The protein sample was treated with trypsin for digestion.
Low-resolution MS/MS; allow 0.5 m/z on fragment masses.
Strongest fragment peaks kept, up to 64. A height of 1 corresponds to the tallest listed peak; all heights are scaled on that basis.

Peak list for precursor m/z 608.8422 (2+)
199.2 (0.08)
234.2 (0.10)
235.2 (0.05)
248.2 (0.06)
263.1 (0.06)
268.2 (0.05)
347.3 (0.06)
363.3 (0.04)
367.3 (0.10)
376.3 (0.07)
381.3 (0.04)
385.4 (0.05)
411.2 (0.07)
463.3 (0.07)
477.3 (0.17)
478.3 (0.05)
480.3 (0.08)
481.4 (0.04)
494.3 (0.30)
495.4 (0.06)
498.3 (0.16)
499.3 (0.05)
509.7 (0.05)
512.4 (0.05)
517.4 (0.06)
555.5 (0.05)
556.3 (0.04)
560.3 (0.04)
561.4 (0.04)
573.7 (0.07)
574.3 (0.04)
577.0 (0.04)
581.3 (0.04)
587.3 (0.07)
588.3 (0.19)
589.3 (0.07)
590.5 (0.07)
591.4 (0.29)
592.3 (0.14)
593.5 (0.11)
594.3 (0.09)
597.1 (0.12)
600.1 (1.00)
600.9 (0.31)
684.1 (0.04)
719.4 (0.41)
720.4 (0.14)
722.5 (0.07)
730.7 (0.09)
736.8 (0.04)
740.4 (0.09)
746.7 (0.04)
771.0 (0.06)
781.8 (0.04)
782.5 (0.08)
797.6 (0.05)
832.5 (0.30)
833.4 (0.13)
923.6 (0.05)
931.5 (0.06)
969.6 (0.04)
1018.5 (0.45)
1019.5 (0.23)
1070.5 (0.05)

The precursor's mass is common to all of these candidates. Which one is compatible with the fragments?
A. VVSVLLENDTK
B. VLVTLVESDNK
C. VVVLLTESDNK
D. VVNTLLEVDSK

VVSVLLENDTK, listed as A. Matched ions (b and y): 14 for A, 4 for B, 9 for C and 6 for D.

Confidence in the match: 99%
Fragment annotation:
mz,ion
199.2,b2
248.2,y2
268.2,b3-H2O
363.3,y3
367.3,b4-H2O
385.4,b4
477.3,y4
478.3,y4 iso1
480.3,b5-H2O
498.3,b5
499.3,b5 iso1
588.3,y5-H2O
600.1,parent-H2O++
719.4,y6
720.4,y6 iso1
722.5,b7-H2O
740.4,b7
832.5,y7
833.4,y7 iso1
931.5,y8
969.6,b9
1018.5,y9
1019.5,y9 iso1
1070.5,b10